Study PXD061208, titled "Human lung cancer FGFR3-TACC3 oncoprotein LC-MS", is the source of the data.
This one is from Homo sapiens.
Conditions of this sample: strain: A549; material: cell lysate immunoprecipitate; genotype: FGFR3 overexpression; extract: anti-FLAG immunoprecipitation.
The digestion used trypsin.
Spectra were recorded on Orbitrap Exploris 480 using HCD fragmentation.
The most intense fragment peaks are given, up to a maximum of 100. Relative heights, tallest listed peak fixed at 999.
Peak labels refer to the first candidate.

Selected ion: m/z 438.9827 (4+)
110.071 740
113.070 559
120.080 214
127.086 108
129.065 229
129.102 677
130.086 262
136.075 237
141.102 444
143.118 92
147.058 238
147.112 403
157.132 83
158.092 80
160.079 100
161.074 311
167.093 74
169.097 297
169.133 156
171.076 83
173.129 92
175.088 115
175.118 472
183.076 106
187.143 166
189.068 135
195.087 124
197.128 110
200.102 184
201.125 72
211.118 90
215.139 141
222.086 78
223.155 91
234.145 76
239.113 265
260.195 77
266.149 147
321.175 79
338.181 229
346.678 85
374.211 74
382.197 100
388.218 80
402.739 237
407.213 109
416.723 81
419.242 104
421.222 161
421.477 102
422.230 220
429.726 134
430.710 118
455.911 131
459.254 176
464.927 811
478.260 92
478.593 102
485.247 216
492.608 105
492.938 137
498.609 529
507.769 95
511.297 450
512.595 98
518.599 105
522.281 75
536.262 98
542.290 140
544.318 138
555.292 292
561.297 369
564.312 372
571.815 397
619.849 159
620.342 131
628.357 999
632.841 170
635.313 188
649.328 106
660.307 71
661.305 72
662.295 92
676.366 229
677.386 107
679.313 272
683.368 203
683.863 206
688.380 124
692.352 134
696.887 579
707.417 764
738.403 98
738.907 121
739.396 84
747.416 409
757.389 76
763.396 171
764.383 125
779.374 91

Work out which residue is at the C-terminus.
Lysine, K.

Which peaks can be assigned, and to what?
147.11 -> y1, 234.15 -> y2, 388.22 -> y4, 544.32 -> y5, 522.28 -> y9++, 571.82 -> y10++, 628.36 -> y11++, 419.24 -> y11+++, 696.89 -> y12++, 464.93 -> y12+++, 747.42 -> y13++, 498.61 -> y13+++, 374.21 -> y13++++, 542.29 -> y14+++, 561.30 -> y15+++, 421.22 -> y15++++, 129.07 -> b2, 129.10 -> y1-H2O, 130.09 -> y1-NH3, 619.85 -> y11-NH3++, 688.38 -> y12-NH3++, 738.40 -> y13-H2O++, 692.35 -> b7-H2O, 346.68 -> b7-H2O++, 110.07 -> immonium H, 738.91 -> y13-H2O++ iso1

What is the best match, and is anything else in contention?
AGMTHIVREVDRPGSK
ID confidence: near certain